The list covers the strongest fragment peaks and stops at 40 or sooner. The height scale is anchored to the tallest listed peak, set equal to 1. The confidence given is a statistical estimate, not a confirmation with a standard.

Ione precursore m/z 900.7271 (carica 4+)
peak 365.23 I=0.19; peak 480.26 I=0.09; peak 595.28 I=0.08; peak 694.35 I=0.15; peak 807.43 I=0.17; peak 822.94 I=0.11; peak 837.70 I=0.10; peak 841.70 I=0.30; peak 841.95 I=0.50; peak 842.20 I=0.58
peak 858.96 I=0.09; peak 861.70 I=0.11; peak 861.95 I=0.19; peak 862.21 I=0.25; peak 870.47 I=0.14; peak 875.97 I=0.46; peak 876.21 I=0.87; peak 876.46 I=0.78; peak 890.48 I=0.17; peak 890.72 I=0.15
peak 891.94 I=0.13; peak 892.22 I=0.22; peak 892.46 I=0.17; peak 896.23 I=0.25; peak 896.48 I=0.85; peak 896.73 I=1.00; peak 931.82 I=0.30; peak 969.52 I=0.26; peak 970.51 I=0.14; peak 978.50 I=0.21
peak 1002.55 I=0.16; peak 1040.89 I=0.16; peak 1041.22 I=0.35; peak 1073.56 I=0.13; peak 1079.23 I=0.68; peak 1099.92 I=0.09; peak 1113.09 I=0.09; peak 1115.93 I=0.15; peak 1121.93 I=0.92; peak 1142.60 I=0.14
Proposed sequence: VHKDDVLGQLNRPATPAAPAQPAGPRPNAAREER, fairly confident
PTMs: none | Mass error: -1.0 ppm | Share of listed intensity explained: 82% | Bond coverage: 11 of 33 | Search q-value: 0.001 | Source protein: Dihydrolipoyllysine-residue succinyltransferase component of 2-oxoglutarate dehydrogenase complex (sucB, Q1CZK2) | Protein positions: 138-171 | Organism: Myxococcus xanthus | Precursor neutral mass: 3598.879 Da | Order not shown by the fragments: G8-R12, P13-T15, P16-A18, P19-E33
Fragment ions:
peak 365.23 I=0.19 b(3)+; peak 480.26 I=0.09 b(4)+; peak 595.28 I=0.08 b(5)+; peak 694.35 I=0.15 b(6)+; peak 807.43 I=0.17 b(7)+; peak 822.94 I=0.11 b(15)++; peak 837.70 I=0.10 n/a; peak 841.70 I=0.30 y(32)++++; peak 841.95 I=0.50 y(32)++++ isotope; peak 842.20 I=0.58 y(32)++++ 2nd isotope
peak 858.96 I=0.09 y(16)++; peak 861.70 I=0.11 n/a; peak 861.95 I=0.19 n/a; peak 862.21 I=0.25 n/a; peak 870.47 I=0.14 n/a; peak 875.97 I=0.46 y(33)++++; peak 876.21 I=0.87 y(33)++++ isotope; peak 876.46 I=0.78 y(33)++++ 2nd isotope; peak 890.48 I=0.17 n/a; peak 890.72 I=0.15 n/a
peak 891.94 I=0.13 n/a; peak 892.22 I=0.22 n/a; peak 892.46 I=0.17 n/a; peak 896.23 I=0.25 precursor-H2O++++; peak 896.48 I=0.85 precursor-NH3++++; peak 896.73 I=1.00 precursor-NH3++++ isotope; peak 931.82 I=0.30 y(27)+++; peak 969.52 I=0.26 y(28)+++; peak 970.51 I=0.14 n/a; peak 978.50 I=0.21 y(19)++
peak 1002.55 I=0.16 y(29)+++; peak 1040.89 I=0.16 y(30)+++; peak 1041.22 I=0.35 y(30)+++ isotope; peak 1073.56 I=0.13 n/a; peak 1079.23 I=0.68 y(31)+++; peak 1099.92 I=0.09 n/a; peak 1113.09 I=0.09 y(22)++; peak 1115.93 I=0.15 n/a; peak 1121.93 I=0.92 y(32)+++; peak 1142.60 I=0.14 b(33)+++

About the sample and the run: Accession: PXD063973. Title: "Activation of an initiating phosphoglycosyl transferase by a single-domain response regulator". Organism(s): Myxococcus xanthus DK 1622. Sample conditions: strain: DK1622 background; material: cells. Digestion enzyme: trypsin. Instrument used: Orbitrap Exploris 480. Fragmentation used: HCD.